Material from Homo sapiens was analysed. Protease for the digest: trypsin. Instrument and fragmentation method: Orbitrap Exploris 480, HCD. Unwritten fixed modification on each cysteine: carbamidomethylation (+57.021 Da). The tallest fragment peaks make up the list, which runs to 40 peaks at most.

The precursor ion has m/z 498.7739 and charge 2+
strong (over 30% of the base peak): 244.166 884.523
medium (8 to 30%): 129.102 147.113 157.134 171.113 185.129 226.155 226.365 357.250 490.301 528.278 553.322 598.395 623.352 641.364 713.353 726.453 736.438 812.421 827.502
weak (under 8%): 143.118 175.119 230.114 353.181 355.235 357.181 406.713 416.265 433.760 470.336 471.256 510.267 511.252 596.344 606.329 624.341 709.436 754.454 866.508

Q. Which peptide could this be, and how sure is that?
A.
#1 ALVCHQIR, probability 0.99

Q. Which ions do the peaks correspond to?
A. {"a2": 157.134, "y1": 175.119, "b2": 185.129, "y5++": 357.181, "y6++": 406.713, "y3": 416.265, "y4": 553.322, "y5": 713.353, "y6": 812.421}